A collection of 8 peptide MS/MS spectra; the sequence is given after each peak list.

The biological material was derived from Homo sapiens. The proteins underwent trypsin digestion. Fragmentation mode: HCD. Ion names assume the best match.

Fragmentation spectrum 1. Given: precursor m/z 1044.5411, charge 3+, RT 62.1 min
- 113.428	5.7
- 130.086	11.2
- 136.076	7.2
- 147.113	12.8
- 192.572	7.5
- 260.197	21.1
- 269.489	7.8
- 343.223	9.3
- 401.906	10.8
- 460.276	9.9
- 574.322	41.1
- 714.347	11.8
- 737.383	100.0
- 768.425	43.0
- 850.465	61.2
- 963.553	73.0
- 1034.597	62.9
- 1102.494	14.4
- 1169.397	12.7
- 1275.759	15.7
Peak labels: 130.086 is y1-NH3, 136.076 is immonium Y, 147.113 is y1, 260.197 is y2, 460.276 is y4, 574.322 is y5, 714.347 is b6, 737.383 is y6, 850.465 is y7, 963.553 is y8, 1034.597 is y9
Best hit: NKDQEVNFQEYVTFLGALALIYNEALK with an M+1 precursor [0.90]
PTMs: none

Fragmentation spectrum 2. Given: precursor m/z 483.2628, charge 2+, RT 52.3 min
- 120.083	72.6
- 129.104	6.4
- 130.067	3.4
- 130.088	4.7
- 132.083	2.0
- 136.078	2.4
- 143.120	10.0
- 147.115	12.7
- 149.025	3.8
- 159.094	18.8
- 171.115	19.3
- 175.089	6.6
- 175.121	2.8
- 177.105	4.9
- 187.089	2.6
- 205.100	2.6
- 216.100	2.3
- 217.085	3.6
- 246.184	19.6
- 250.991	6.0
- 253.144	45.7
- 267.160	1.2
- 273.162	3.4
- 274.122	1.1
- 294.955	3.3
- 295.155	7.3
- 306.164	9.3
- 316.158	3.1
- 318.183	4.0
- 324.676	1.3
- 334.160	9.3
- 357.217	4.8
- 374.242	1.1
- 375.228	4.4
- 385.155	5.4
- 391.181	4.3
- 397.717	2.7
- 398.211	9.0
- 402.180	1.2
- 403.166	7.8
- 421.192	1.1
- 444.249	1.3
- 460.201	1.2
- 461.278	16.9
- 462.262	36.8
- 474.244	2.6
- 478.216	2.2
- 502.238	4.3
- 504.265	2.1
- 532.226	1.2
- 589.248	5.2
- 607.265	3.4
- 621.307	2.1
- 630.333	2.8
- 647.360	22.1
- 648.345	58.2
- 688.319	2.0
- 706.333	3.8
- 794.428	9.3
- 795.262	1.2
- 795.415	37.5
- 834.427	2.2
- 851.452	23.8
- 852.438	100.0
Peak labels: 120.083 is immonium F, 129.104 is y1-H2O, 130.088 is y1-NH3, 143.120 is a2, 147.115 is y1, 159.094 is immonium W, 171.115 is b2, 177.105 is GF-CO internal, 205.100 is GF internal, 217.085 is SQ[Deamidated] internal, 246.184 is y2, 274.122 is WS internal, 306.164 is FW-CO internal, 318.183 is b3, 324.676 is y5^2, 334.160 is FW internal, 357.217 is y3-H2O, 375.228 is y3, 385.155 is WSQ[Deamidated]-H2O internal, 391.181 is GFW internal, 398.211 is y6^2, 403.166 is WSQ[Deamidated] internal, 421.192 is FWS internal, 444.249 is y4-H2O, 462.262 is y4, 478.216 is GFWS internal, 502.238 is WSQ[Deamidated]V internal, 504.265 is b4, 630.333 is y5-H2O, 648.345 is y5, 795.415 is y6, 834.427 is y7-H2O, 852.438 is y7
Best hit: LGFWSQ[Deamidated]VK [0.99]
PTMs: deamidation on Q6
Precursor mass error: +9.5 ppm

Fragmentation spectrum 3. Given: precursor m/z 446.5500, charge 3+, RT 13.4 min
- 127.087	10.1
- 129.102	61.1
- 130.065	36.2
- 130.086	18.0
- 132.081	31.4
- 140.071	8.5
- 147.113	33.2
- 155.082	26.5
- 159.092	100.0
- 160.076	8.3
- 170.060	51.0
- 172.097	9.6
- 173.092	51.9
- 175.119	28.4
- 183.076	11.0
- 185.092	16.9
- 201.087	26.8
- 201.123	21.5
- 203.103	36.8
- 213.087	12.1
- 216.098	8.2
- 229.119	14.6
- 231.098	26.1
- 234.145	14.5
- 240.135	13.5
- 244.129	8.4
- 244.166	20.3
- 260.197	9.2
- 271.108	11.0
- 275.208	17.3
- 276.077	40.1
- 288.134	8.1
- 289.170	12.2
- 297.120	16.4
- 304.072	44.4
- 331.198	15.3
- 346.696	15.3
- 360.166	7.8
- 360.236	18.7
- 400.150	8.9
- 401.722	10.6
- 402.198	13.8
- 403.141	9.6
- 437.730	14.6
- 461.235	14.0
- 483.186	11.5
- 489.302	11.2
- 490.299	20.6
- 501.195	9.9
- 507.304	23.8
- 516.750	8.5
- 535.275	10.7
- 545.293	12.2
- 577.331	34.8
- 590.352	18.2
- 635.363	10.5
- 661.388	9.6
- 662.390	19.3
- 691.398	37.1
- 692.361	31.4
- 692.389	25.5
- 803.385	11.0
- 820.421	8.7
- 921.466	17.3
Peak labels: 129.102 is y1-H2O, 130.086 is y1-NH3, 147.113 is y1, 159.092 is immonium W, 275.208 is y2, 288.134 is b2, 289.170 is y5^2, 402.198 is y7-NH3^2, 461.235 is y8^2, 490.299 is y4, 516.750 is y9-H2O^2, 577.331 is y5, 692.361 is y6, 803.385 is y7-NH3, 820.421 is y7, 921.466 is y8
Best hit: WTETQDSSQKK [0.99]
PTMs: none
Precursor mass error: +1.7 ppm

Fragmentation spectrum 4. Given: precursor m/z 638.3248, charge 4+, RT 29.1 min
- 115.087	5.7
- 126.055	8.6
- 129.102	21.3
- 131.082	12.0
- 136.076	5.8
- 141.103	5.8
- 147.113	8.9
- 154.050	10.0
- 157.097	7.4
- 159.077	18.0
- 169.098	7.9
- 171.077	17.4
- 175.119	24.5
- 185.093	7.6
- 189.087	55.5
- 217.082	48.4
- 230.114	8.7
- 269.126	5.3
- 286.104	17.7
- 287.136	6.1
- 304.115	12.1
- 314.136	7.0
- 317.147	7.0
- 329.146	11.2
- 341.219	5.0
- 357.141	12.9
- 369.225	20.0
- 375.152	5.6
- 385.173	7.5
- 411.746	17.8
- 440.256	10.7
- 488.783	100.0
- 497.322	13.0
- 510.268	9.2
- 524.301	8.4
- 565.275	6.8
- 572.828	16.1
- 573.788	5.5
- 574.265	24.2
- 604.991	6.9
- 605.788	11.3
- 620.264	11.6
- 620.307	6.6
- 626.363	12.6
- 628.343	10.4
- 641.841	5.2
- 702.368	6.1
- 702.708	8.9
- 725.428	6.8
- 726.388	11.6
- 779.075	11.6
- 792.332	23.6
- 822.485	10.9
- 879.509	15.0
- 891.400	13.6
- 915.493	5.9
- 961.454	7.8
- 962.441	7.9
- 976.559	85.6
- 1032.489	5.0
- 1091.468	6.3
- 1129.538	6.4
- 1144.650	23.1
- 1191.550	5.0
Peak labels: 131.082 is SA-CO internal, 141.103 is PA-CO internal, 159.077 is SA internal, 169.098 is PA internal, 175.119 is y1, 189.087 is a2, 217.082 is b2, 230.114 is SAA internal, 286.104 is b3-H2O, 304.115 is b3, 317.147 is SAAS internal, 357.141 is b4-H2O, 369.225 is y3, 375.152 is b4, 411.746 is y7^2, 440.256 is y8^2, 488.783 is y9^2, 497.322 is y4, 524.301 is y10^2, 572.828 is y11^2, 626.363 is y5, 628.343 is y12-NH3^2, 702.368 is y20^3, 702.708 is y20^3 iso1, 725.428 is y6, 822.485 is y7, 879.509 is y8, 915.493 is y17^2, 976.559 is y9, 1144.650 is y11
Best hit: SESAASSTGKEDKQPAPGPVEKPPR [0.99]
PTMs: none
Precursor mass error: -0.8 ppm

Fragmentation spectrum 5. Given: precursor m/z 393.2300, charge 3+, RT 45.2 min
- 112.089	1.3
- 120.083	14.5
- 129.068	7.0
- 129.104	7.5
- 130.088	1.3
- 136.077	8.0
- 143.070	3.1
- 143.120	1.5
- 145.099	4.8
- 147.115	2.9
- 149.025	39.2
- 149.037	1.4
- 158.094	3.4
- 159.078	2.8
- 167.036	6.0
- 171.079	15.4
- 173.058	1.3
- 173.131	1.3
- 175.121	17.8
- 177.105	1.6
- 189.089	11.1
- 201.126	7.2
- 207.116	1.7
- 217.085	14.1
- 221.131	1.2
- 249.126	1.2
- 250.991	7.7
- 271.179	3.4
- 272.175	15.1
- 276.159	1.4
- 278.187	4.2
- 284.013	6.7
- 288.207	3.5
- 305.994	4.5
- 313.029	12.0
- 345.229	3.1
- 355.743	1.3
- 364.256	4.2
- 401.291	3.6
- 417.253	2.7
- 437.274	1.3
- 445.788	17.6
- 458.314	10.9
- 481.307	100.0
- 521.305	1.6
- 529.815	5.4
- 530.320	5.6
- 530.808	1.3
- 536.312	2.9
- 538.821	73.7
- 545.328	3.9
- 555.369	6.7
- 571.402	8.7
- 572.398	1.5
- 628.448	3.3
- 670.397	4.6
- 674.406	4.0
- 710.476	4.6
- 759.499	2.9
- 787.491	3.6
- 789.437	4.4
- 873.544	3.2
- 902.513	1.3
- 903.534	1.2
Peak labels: 112.089 is immonium R-NH3, 136.077 is immonium Y, 158.094 is y1-NH3, 175.121 is y1, 189.089 is a2, 217.085 is b2, 271.179 is y2-NH3, 288.207 is y2, 355.743 is y6-NH3^2, 364.256 is y6^2, 401.291 is y3, 437.274 is y7-NH3^2, 445.788 is y7^2, 458.314 is y4, 481.307 is y8^2, 529.815 is y9-H2O^2, 530.320 is y9-H2O^2 iso1, 538.821 is y9^2, 571.402 is y5, 710.476 is y6-NH3, 873.544 is y7-NH3
Best hit: TDAYRLGILR [0.99]
PTMs: none
Precursor mass error: +5.6 ppm

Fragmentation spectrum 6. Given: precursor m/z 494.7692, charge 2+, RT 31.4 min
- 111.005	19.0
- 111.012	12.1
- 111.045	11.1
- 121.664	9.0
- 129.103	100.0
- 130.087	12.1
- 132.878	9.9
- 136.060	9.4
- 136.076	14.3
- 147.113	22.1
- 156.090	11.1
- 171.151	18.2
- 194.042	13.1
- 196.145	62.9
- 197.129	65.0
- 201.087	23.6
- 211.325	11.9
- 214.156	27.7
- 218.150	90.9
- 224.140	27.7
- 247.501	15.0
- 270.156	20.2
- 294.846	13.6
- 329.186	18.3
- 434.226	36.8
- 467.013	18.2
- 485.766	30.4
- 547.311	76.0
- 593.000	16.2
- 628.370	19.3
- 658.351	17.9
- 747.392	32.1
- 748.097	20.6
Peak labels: 129.103 is y1-H2O, 130.087 is y1-NH3, 147.113 is y1, 201.087 is AQ[Deamidated] internal, 214.156 is a2, 218.150 is y2, 224.140 is b2-H2O, 329.186 is y3-H2O, 434.226 is y4, 485.766 is prec-H2O^2, 547.311 is y5, 747.392 is y7
Best hit: QLAQ[Deamidated]LSEAK [0.98]
PTMs: deamidation on Q4
Precursor mass error: +0.2 ppm

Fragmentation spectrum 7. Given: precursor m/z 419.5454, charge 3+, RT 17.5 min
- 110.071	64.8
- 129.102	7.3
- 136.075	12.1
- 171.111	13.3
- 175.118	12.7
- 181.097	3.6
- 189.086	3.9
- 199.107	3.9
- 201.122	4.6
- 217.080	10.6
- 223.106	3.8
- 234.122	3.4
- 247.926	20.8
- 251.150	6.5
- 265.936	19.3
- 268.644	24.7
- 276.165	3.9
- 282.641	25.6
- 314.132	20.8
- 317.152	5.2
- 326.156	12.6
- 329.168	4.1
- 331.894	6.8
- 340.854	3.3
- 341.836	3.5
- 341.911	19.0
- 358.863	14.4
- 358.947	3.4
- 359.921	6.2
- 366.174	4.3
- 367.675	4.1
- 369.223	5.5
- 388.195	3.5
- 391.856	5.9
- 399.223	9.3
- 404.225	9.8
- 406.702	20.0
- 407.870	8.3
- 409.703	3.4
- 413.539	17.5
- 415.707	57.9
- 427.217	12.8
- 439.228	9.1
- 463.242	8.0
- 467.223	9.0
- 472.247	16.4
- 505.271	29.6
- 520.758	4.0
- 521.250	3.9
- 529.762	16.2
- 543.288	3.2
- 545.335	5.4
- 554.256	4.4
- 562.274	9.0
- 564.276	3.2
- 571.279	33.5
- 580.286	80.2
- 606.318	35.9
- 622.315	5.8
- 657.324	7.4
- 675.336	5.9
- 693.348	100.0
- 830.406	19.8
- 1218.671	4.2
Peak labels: 110.071 is immonium H, 171.111 is a2, 175.118 is y1, 181.097 is b2-H2O, 189.086 is ST internal, 199.107 is b2, 217.080 is TD internal, 251.150 is LH internal, 276.165 is y2, 282.641 is b5^2, 314.132 is b3, 317.152 is b6-H2O^2, 326.156 is b6^2, 366.174 is DLH internal, 367.675 is b7-H2O^2, 399.223 is a4, 404.225 is y3, 406.702 is y7-H2O^2, 413.539 is prec-H2O^3, 415.707 is y7^2, 427.217 is b4, 439.228 is LHST internal, 463.242 is y8-H2O^2, 467.223 is TDLH internal, 472.247 is y8^2, 505.271 is y4, 520.758 is y9-H2O^2, 521.250 is y9-NH3^2, 529.762 is y9^2, 564.276 is b5, 571.279 is y10-H2O^2, 580.286 is y10^2, 606.318 is y5, 675.336 is y6-H2O, 693.348 is y6, 830.406 is y7
Best hit: PTDLHSTTQTR [0.99]
PTMs: none
Precursor mass error: -1.0 ppm

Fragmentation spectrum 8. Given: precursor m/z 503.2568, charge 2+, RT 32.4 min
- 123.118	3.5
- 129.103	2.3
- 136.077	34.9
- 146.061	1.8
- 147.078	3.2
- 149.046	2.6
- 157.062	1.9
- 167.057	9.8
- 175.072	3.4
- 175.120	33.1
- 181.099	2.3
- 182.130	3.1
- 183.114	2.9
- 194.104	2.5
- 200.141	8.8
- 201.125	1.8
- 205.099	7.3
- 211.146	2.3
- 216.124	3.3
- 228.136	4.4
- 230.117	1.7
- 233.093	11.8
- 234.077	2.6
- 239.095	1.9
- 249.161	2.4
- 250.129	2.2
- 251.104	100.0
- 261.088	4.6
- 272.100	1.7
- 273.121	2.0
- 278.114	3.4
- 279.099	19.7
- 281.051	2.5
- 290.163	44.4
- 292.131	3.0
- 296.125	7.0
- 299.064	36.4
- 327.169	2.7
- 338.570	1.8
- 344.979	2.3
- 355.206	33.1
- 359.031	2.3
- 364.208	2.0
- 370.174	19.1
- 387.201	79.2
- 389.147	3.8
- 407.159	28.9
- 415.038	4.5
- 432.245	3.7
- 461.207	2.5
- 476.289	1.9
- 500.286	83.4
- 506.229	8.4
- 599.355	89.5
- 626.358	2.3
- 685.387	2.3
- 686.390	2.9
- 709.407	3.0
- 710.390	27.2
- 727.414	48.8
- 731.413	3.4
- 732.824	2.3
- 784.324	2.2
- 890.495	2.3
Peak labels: 136.077 is immonium Y, 175.120 is y1, 200.141 is QV-CO internal, 211.146 is LP internal, 228.136 is QV internal, 251.104 is a2, 261.088 is b2-H2O, 273.121 is y2-NH3, 279.099 is b2, 292.131 is YQ internal, 355.206 is y6-H2O^2, 364.208 is y6^2, 370.174 is y3-NH3, 387.201 is y3, 389.147 is b3-H2O, 407.159 is b3, 500.286 is y4, 506.229 is b4, 599.355 is y5, 709.407 is y6-H2O, 710.390 is y6-NH3, 727.414 is y6
Best hit: N[Deamidated]YQVLPDR [0.99]
PTMs: deamidation on N1
Precursor mass error: +6.3 ppm